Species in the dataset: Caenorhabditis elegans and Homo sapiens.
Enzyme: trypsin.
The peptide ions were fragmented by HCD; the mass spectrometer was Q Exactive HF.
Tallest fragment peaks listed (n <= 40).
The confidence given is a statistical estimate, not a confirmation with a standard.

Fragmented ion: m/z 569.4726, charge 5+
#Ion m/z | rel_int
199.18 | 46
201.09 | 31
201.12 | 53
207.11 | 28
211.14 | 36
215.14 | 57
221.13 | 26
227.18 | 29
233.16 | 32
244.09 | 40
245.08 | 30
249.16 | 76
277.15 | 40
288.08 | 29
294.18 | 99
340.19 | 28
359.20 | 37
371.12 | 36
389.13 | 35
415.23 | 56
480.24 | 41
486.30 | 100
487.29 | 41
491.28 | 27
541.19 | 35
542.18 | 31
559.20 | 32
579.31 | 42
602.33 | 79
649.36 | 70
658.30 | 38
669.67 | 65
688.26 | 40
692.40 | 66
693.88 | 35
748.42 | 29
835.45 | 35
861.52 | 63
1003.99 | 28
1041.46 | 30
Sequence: STN[+0.9840]GDTFLGGEDFDHALVHHLVGEFK (confidence 0.80)
Precursor neutral mass: 2842.327 Da
Annotation:
| m/z | ion |
|---|---|
| 244.09 | int(GGE) |
| 277.15 | y7^3 |
| 288.08 | int(N[+0.9840]GD) |
| 294.18 | y2 |
| 389.13 | int(TN[+0.9840]GD) |
| 415.23 | y7^2 |
| 480.24 | y4 |
| 559.20 | b6-H2O |
| 579.31 | y5 |
| 669.67 | y18^3 |
| 692.40 | y6 |
| 693.88 | y12^2 |
| 1003.99 | y18^2 |